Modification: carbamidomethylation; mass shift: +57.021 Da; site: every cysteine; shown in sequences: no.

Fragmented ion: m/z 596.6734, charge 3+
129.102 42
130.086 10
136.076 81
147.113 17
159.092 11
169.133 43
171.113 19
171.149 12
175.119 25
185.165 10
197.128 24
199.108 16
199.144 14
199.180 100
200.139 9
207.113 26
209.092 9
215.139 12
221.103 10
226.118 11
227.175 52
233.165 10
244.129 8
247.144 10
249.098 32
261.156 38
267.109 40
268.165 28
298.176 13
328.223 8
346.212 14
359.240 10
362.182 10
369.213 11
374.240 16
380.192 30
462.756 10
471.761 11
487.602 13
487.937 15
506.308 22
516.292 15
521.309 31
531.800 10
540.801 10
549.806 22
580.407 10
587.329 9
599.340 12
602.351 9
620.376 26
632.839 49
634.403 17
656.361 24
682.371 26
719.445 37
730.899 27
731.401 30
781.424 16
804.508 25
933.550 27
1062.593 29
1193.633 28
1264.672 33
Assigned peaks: 175.12 is y1 | 359.24 is y3 | 506.31 is y4 | 634.40 is y5 | 804.51 is y7 | 933.55 is y8 | 1062.59 is y9 | 531.80 is y9(2+) | 1193.63 is y10 | 1264.67 is y11 | 632.84 is y11(2+) | 682.37 is y12(2+) | 730.90 is y13(2+) | 487.60 is y13(3+) | 781.42 is y14(2+) | 227.18 is b2 | 328.22 is b3 | 199.18 is a2 | 268.17 is internal-PVA | 298.18 is internal-TPV | 369.21 is internal-TPVA | 487.94 is y13(3+) 13C | 731.40 is y13(2+) 13C
Peptide call: LITPVAMEEGLKFAIR
Est. probability: 0.99
Modified residues: none; Elemental formula: C82H138N20O22S; Error: -1.8 ppm; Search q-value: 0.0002; From protein: Elongation factor Tu (tuf, A3DJ00); Residues: 369-384; Neutral mass: 1786.998 Da; Order not shown by the fragments: G10-L11, A14-I15

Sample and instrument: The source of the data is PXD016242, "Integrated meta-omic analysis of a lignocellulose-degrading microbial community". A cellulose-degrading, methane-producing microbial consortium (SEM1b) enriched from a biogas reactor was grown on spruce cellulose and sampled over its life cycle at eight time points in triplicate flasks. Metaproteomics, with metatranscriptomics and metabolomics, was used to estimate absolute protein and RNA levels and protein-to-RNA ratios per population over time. Recorded for this sample: organism: SEM1b microbial consortium (Ruminiclostridium thermocellum, Coprothermobacter proteolyticus, Methanothermobacter thermautotrophicus and others); material: cells from culture; medium: spruce cellulose medium; time: 13 h. The digesting enzyme was trypsin. Spectra from Q Exactive, fragmentation method HCD.